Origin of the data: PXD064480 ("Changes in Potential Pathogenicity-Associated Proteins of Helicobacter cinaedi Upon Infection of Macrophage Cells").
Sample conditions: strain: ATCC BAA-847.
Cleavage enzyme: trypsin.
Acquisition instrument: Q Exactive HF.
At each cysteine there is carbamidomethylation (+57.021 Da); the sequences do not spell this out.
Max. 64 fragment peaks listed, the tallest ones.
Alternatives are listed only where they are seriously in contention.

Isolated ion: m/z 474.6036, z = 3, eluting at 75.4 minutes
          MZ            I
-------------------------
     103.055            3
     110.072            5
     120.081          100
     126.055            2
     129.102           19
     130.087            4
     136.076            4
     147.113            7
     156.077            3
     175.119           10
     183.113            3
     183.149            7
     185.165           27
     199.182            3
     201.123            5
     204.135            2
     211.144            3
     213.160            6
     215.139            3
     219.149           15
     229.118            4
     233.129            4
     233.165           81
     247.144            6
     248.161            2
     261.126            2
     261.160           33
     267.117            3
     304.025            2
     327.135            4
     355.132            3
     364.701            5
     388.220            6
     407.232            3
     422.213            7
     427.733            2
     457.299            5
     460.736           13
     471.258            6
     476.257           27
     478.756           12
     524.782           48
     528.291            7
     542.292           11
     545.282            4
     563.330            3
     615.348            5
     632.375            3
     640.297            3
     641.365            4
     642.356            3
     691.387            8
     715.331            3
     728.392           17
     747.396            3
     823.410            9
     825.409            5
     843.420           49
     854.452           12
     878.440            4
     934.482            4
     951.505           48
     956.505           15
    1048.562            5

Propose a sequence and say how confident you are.
FIIPPYQRPYK (confidence 99%)

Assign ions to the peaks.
[(147.11, "y1"), (407.23, "y3"), (563.33, "y4"), (691.39, "y5"), (854.45, "y6"), (427.73, "y6^2"), (951.51, "y7"), (476.26, "y7^2"), (1048.56, "y8"), (524.78, "y8^2"), (261.16, "b2"), (129.10, "y1-H2O"), (130.09, "y1-NH3"), (934.48, "y7-NH3"), (233.17, "a2"), (183.15, "IP-CO internal"), (211.14, "IP internal"), (233.13, "PY-CO internal"), (261.13, "PY internal"), (471.26, "IPPY internal"), (545.28, "PYQR internal"), (120.08, "immonium F"), (136.08, "immonium Y")]

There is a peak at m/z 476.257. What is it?
The identity of the m/z 476.257 peak is y7^2: the last 7 residues (PYQRPYK), charge 2+.